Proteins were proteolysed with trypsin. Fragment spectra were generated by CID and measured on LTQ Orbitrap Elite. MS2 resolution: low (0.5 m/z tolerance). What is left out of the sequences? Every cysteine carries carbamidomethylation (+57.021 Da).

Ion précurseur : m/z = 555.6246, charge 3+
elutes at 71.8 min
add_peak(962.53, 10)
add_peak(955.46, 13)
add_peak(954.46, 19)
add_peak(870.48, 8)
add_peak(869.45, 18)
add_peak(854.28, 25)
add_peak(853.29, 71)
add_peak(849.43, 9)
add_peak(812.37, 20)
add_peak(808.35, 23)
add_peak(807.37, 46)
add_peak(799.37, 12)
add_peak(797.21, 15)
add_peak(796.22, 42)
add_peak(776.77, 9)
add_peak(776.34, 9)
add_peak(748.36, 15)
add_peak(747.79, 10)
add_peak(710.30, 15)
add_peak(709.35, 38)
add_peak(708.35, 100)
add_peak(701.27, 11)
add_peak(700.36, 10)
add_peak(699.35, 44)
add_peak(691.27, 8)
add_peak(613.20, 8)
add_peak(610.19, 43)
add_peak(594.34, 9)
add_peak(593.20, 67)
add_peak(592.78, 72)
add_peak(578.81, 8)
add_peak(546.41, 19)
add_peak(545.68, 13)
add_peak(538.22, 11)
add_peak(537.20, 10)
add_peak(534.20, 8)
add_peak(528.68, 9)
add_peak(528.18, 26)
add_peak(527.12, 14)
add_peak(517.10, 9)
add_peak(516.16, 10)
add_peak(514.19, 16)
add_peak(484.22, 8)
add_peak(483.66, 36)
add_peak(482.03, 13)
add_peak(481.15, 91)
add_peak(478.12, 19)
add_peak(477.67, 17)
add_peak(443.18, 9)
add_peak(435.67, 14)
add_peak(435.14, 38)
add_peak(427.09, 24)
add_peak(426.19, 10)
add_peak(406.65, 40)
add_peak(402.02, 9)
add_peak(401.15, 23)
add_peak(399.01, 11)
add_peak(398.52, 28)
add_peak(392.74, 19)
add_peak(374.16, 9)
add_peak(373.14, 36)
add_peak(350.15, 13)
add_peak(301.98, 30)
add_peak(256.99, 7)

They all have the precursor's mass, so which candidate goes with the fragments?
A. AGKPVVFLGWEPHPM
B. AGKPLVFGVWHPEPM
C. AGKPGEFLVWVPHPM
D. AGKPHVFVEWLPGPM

Best fit: A

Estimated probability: 0.99
Interpreted peaks: 481.15 = y4, 592.78 = b11++, 853.29 = y7, 699.35 = b7, 610.19 = y5, 796.22 = y6, 406.65 = b8++, 435.14 = b9++, 483.66 = y8++, 528.18 = b10++, 854.28 = y7 M+1, 427.09 = y7++, 812.37 = b8, 869.45 = b9, 797.21 = y6 M+1, 350.15 = b7++, 482.03 = y4 M+1, 700.36 = b7 M+1, 870.48 = b9 M+1, 534.20 = b6-H2O, 256.99 = b3